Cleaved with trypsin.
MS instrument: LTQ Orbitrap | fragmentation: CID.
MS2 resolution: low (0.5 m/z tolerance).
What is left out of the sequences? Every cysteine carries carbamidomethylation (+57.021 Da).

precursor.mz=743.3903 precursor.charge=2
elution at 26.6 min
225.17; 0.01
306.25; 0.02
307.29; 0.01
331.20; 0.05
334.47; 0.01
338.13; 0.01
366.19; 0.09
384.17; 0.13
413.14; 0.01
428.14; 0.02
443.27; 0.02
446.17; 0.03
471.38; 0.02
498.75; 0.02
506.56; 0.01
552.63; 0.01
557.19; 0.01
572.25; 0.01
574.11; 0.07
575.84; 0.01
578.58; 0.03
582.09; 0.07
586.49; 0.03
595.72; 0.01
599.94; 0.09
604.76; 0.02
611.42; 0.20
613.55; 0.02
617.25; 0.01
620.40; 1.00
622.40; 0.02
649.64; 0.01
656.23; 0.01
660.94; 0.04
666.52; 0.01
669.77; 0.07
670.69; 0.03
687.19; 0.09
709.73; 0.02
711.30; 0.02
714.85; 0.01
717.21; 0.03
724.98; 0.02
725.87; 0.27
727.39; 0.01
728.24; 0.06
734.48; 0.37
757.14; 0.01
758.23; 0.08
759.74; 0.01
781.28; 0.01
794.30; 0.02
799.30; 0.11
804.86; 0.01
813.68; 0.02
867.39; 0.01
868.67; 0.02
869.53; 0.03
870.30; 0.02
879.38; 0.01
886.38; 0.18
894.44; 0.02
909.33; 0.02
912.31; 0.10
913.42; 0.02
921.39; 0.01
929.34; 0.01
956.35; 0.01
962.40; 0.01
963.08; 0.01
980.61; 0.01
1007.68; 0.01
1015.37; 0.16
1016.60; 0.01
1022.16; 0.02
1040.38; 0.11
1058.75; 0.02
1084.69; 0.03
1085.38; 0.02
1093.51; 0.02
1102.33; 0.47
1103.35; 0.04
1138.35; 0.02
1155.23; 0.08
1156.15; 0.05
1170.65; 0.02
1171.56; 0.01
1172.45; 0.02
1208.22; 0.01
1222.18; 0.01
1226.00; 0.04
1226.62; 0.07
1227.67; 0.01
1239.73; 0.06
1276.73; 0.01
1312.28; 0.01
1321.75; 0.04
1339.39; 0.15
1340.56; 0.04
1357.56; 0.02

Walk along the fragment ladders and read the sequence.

The neutral mass of the precursor (m/z 743.3903, 2+) is 1484.766 Da.

Start at 19.018 (water plus a proton) and follow the y series from the C-terminus:
y(n) 331.20: +312.18 = maybe R + R
y(n) 446.17: +114.97 = D
y(n) 574.11: +127.94 = K/Q
y(n) 687.19: +113.08 = L/I
y(n) 758.23: +71.04 = A
y(n) 886.38: +128.15 = K/Q
y(n) 1015.37: +128.99 = E
y(n) 1102.33: +86.96 = S
MH+ minus the last y ion: 383.44 = residues left unassigned

b ladder, starting at 1.007 for a proton, read from the N-terminus:
b(n) 384.17: +383.16 = residues left unassigned
b(n) 599.94: +215.77 = a gap that may be D + T, or E + S (this step gives no order)
b(n) 728.24: +128.30 = K/Q
b(n) 799.30: +71.06 = A
b(n) 912.31: +113.01 = L/I
b(n) 1040.38: +128.07 = K/Q
b(n) 1155.23: +114.85 = D
b(n) 1226.62: +71.39 = A
b(n) 1339.39: +112.77 = L/I
Going from the last b ion to the whole peptide (MH+ minus water): 128.37 = K/Q

Putting the steps together: [gap 383.16]SE(K/Q)AL(K/Q)DAL(K/Q). This is not a full sequence. I and L are not distinguished.

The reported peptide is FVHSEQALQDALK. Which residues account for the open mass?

FVH accounts for the 383.16 gap (calc. 383.196).
Its calculated mass is 1484.762 Da, and the precursor gives 1484.766.

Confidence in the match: 0.99
Explained peaks:
| m/z | ion |
|---|---|
| 331.20 | y(3)+ |
| 366.19 | b(3)-H2O+ |
| 384.17 | b(3)+ |
| 428.14 | y(4)-H2O+ |
| 446.17 | y(4)+ |
| 574.11 | y(5)+ |
| 582.09 | b(5)-H2O+ |
| 599.94 | b(5)+ |
| 611.42 | y(11)-H2O++ |
| 620.40 | y(11)++ |
| 669.77 | y(12)++ |
| 687.19 | y(6)+ |
| 728.24 | b(6)+ |
| 734.48 | prec-H2O++ |
| 758.23 | y(7)+ |
| 799.30 | b(7)+ |
| 886.38 | y(8)+ |
| 912.31 | b(8)+ |
| 913.42 | b(8)+ isotope |
| 1015.37 | y(9)+ |
| 1040.38 | b(9)+ |
| 1102.33 | y(10)+ |
| 1103.35 | y(10)+ isotope |
| 1155.23 | b(10)+ |
| 1156.15 | b(10)+ isotope |
| 1226.62 | b(11)+ |
| 1227.67 | b(11)+ isotope |
| 1339.39 | b(12)+ |
| 1340.56 | b(12)+ isotope |